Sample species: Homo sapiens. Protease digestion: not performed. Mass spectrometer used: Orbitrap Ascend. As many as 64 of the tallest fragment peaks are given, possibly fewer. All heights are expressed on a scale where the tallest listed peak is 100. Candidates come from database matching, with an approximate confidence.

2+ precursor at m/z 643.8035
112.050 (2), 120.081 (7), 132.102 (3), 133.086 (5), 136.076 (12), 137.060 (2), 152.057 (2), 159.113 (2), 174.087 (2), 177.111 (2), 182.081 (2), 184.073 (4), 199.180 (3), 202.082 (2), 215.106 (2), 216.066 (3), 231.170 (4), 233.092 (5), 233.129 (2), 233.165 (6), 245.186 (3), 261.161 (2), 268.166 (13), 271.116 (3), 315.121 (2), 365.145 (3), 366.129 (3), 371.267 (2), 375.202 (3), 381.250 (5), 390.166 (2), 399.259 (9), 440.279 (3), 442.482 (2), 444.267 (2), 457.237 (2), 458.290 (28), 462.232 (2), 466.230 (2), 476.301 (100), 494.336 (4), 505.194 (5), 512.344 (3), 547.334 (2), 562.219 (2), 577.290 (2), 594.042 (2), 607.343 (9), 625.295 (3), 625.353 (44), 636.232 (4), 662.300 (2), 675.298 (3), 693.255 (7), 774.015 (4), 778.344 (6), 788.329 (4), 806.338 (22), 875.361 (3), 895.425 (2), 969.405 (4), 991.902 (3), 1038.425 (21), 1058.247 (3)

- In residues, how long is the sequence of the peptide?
  It has 11 residues.

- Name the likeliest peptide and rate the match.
  MPYEDGIYSVI, confident, 99%

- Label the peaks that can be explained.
  806.338 is b7 | 1038.425 is b9-H2O | 136.076 is Imm-Y | 693.255 is b6 | 778.344 is a7 | 969.405 is b8 | 788.329 is b7-H2O | 231.170 is y2 | 636.232 is b5 | 132.102 is y1